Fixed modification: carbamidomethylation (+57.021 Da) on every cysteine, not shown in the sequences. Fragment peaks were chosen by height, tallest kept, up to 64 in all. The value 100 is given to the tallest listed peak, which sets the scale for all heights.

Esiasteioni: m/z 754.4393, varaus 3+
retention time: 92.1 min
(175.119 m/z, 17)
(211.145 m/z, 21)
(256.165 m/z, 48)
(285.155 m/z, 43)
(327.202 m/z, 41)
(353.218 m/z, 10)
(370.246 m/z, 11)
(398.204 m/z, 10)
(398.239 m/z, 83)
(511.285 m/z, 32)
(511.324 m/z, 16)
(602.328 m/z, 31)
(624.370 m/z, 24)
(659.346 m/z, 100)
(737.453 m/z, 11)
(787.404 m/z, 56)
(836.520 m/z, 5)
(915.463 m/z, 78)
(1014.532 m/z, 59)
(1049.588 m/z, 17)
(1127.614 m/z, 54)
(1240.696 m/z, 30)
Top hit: AAIAALPAGTALLLVQQGPTTGAR
Probability: 0.99
Modified residues: none | Theoretical neutral mass: 2260.2903 Da | Share of listed intensity explained: 87% | Cleavages seen: 12 of 23 | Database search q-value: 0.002 | Residues whose order the peaks leave open: A1-I3, P7-L12, P19-A23
Fragment ions:
mz,ion
175.119,y1
211.145,internal-LP
256.165,b3
327.202,b4
353.218,internal-AALP
370.246,a5
398.204,internal-PAGTA
398.239,b5
511.285,internal-PAGTAL
511.324,b6
602.328,y6
659.346,y7
787.404,y8
915.463,y9
1014.532,y10
1127.614,y11
1240.696,y12

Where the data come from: The sample was digested using trypsin. Source instrument: Q Exactive.